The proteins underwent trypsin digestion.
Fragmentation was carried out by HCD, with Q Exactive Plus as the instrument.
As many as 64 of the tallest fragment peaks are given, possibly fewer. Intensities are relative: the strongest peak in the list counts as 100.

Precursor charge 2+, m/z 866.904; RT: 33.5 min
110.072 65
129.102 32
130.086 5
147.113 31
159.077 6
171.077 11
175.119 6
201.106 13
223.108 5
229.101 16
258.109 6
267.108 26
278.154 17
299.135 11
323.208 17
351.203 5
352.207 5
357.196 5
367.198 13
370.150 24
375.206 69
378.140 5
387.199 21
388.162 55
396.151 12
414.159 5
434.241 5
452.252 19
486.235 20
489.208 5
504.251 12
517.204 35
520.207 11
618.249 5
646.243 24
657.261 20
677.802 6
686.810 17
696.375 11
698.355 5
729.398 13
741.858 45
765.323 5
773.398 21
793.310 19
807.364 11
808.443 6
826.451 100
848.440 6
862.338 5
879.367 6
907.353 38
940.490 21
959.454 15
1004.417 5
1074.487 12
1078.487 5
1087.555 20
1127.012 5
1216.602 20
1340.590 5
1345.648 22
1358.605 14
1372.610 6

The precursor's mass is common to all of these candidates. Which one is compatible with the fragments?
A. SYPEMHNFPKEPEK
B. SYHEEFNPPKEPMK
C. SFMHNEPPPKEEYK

Selected: B, SYHEEFNPPKEPMK.

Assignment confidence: secure
What each peak is: y1 147.113, y2 278.154, y3 375.206, y4 504.251, y6 729.398, y7 826.451, y8 940.490, y9 1087.555, y10 1216.602, y11 1345.648, y12^2 741.858, b3 388.162, b4 517.204, b5 646.243, b6 793.310, b7 907.353, b8 1004.417, b11 1358.605, y1-H2O 129.102, y1-NH3 130.086, y3-H2O 357.196, y4-H2O 486.235, y7-H2O 808.443, b3-H2O 370.150, b11-H2O 1340.590, a2 223.108, a4 489.208, a5 618.249, a6 765.323, a7 879.367, int. PM-CO 201.106, int. PM 229.101, int. HE 267.108, int. PPK 323.208, int. HEE-H2O 378.140, int. HEE 396.151, int. PPKE 452.252, int. EEFN 520.207, Imm-H 110.072